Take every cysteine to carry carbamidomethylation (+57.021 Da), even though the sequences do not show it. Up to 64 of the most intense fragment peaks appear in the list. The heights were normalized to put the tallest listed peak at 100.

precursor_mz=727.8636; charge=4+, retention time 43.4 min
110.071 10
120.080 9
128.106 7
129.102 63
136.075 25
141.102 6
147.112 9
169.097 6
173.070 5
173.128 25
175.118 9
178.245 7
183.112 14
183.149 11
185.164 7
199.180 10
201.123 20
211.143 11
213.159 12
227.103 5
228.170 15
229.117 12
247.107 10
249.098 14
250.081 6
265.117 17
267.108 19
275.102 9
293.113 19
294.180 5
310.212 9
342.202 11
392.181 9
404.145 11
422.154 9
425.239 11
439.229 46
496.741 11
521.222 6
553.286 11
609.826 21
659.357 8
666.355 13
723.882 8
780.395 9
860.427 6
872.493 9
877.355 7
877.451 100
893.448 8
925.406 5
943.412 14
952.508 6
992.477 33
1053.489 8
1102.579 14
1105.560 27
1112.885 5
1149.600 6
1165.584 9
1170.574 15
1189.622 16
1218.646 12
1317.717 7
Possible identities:
#1 VKPLVDENGW[Dioxidation]EYEVLLDPNSEFKR (fairly high, 85%)
#2 another sequence or form (very low, 15%)
PTMs: dioxidation on W10
Formula: C131H198N32O43
Calculated mass: 2907.4291 Da
Share of listed intensity explained: 63%
Bond coverage: 12 of 23
Labelled peaks:
F immonium: 120.080
Y immonium: 136.075
y1: 175.118
int LV-CO: 185.164
int EV-CO: 201.123
b2-NH3: 211.143
int LV: 213.159
b2: 228.170
int EV: 229.117
int EY-CO: 265.117
int EY-H2O: 275.102
int EY: 293.113
int PLV: 310.212
int EVL: 342.202
int YEV: 392.181
int EYE-H2O: 404.145
int EYE: 422.154
int PLVD: 425.239
y7++: 439.229
y8++: 496.741
int EYEV: 521.222
y9++: 553.286
y10++: 609.826
y11++: 659.357
y5: 666.355
y12++: 723.882
y6: 780.395
y7-NH3: 860.427
y7: 877.451
b9: 952.508
y8: 992.477
y9: 1105.560
b10: 1170.574
y10: 1218.646
y11: 1317.717

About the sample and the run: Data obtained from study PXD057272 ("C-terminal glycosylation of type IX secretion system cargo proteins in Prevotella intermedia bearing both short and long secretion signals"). Sampled organism(s): Prevotella intermedia ATCC 25611 = DSM 20706. Sample conditions: strain: ATCC 25611; medium: brain-heart infusion and tryptic soy broth with hemin, vitamin K and cysteine; time: 24 h growth. Protease: trypsin. Spectra were acquired on Orbitrap Fusion Lumos.